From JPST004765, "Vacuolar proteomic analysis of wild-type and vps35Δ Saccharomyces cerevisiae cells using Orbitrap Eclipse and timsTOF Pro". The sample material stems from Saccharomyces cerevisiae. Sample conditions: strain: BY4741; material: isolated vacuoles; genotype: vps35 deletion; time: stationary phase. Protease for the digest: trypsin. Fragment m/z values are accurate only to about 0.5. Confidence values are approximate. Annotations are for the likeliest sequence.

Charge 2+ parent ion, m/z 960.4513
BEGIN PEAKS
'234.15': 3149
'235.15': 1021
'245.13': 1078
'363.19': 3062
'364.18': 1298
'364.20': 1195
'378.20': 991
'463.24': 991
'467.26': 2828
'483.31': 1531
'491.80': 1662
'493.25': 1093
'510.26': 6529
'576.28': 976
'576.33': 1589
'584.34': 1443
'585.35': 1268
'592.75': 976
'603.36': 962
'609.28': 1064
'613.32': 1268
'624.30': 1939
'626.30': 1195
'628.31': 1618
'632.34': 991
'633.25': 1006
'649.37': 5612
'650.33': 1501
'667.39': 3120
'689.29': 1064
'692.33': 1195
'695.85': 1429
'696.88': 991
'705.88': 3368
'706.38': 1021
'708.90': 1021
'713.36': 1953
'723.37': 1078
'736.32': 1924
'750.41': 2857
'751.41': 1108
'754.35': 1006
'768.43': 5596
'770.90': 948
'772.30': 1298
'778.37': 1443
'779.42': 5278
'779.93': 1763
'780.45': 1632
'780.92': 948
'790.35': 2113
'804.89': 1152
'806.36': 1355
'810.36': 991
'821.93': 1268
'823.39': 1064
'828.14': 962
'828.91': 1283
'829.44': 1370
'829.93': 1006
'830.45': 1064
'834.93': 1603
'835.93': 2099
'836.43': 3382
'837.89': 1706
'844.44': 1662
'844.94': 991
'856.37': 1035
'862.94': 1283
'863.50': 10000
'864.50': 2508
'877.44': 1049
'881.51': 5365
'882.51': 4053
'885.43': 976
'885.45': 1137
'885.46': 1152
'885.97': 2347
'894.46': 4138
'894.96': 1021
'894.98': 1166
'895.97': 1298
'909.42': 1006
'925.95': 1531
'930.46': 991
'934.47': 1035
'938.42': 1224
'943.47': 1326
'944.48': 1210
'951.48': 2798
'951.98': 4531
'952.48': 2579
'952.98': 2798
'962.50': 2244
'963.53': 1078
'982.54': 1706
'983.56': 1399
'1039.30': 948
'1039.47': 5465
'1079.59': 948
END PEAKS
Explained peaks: 863.50 [b8-H2O], 510.26 [y4], 649.37 [b6-H2O], 768.43 [b7], 1039.47 [y9], 881.51 [b8], 779.42 [b14 2+], 894.46 [b16 2+], 705.88 [b13 2+], 234.15 [y2], 667.39 [b6], 363.19 [y3], 750.41 [b7-H2O], 467.26 [b4], 951.48 [precursor-H2O 2+], 864.50 [b8-H2O iso1], 624.30 [y5], 736.32 [y6-NH3], 982.54 [b9], 650.33 [b6-H2O iso1], 806.36 [y7-H2O], 938.42 [y8], 751.41 [b7-H2O iso1], 493.25 [y4-NH3], 1079.59 [b10-NH3]
Suggested sequence: LHSESLTITNAENFETN
Probability: 99%
Other candidates: none in contention
Modified residues: none
Elemental formula: C81H126N22O32
Mass error: -1.5 ppm
Share of listed intensity explained: 44%
Protein match: Vacuolar membrane protein YPL162C (YPL162C, Q12042)
Position in protein: 226-242
Species: Saccharomyces cerevisiae
Measured neutral mass: 1918.888 Da
Peptide ends: one end was not made by the enzyme